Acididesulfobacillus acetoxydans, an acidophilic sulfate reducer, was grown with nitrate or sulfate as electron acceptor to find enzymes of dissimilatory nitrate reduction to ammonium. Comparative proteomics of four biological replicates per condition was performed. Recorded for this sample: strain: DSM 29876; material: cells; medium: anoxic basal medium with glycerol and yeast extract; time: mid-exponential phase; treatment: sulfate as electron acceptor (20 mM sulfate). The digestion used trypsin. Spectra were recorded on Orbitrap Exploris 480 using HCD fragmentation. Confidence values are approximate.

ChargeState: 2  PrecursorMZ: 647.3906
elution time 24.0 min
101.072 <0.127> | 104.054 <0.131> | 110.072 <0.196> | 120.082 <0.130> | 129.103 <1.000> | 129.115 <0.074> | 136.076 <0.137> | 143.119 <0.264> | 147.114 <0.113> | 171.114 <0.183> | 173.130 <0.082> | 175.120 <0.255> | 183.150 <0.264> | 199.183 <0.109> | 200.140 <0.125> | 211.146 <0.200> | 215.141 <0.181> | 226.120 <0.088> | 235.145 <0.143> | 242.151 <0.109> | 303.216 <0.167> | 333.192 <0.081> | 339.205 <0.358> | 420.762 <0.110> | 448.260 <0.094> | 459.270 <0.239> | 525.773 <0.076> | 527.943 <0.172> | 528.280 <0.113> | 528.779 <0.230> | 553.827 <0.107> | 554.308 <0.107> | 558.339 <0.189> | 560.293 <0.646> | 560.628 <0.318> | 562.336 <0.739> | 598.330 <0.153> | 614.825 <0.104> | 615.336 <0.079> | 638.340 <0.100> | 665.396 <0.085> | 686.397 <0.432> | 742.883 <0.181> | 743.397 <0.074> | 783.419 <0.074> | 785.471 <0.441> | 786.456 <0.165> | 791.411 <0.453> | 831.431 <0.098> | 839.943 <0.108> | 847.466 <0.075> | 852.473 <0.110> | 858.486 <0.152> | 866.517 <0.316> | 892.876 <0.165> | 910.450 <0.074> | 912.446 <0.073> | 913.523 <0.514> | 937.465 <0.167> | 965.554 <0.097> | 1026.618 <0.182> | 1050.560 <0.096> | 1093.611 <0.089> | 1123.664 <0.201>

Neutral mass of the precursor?
With 1.00728 as the proton mass, (m/z − 1.00728) × 2 = 1292.767 Da.

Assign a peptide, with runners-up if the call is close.
AVPLQVQVGGGIR
Confidence: 0.99

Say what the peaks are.
m/z 562.336: y11^2+
m/z 913.523: y9
m/z 785.471: y8
m/z 686.397: y7
m/z 339.205: int(PLQ)
m/z 143.119: a2
m/z 175.120: y1
m/z 459.270: y5
m/z 1123.664: y11
m/z 558.339: y6
m/z 171.114: b2
m/z 1026.618: y10
m/z 101.072: immonium Q
m/z 553.827: y11-NH3^2+
m/z 129.115: immonium R

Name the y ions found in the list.
y1, y5, y6, y7, y8, y9, y10 and y11.

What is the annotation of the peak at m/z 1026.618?
At m/z 1026.618 the ion is y10, which denotes the last 10 residues (LQVQVGGGIR), charge 1+.

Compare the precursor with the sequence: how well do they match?
The theoretical m/z is 647.3855, which gives an error of +7.9 ppm.

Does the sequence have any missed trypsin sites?
Missed sites: 0.